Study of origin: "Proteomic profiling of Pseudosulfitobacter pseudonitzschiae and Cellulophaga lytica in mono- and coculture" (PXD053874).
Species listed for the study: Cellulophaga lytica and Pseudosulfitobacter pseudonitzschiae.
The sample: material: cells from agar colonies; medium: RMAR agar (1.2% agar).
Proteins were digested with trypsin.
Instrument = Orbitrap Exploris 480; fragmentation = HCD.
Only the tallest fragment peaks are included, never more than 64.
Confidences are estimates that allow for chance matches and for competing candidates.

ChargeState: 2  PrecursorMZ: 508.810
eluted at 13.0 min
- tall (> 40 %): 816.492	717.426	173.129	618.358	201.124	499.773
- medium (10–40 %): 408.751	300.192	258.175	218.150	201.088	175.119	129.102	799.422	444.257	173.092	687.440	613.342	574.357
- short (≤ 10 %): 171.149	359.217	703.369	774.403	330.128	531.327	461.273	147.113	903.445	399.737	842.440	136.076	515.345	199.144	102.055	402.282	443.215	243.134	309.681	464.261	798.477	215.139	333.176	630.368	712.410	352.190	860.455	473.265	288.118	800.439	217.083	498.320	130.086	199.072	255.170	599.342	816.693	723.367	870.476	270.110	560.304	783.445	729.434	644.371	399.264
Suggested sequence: SIVVSEVKR
Probability correct: 0.99
Calculated monoisotopic mass: 1015.6026 Da
Explained intensity: 57%
Backbone bonds with an ion: 6 of 8
Source protein: Small ribosomal subunit protein uS17 (rpsQ, F0RF01)
Taxon: Cellulophaga lytica
Observed mass: 1015.605 Da
Fragment ions:
102.055  Imm-E
171.149  internal-VV-28
173.129  a2
175.119  y1
199.072  internal-SE-18
199.144  internal-VV
201.124  b2
217.083  internal-SE
300.192  b3
309.681  y5^2
359.217  y6^2
399.264  b4
402.282  y3
408.751  y7^2
531.327  y4
618.358  y5
717.426  y6
798.477  y7-18
816.492  y7
Further peaks fit a co-eluting peptide: AEELLKDAK (2+, m/z 508.78): y1 147.113, b2 201.088, y2 218.150, b3 330.128, y3 333.176, b4 443.215, y4 461.273, y5 574.357, y6 687.440, b7 799.422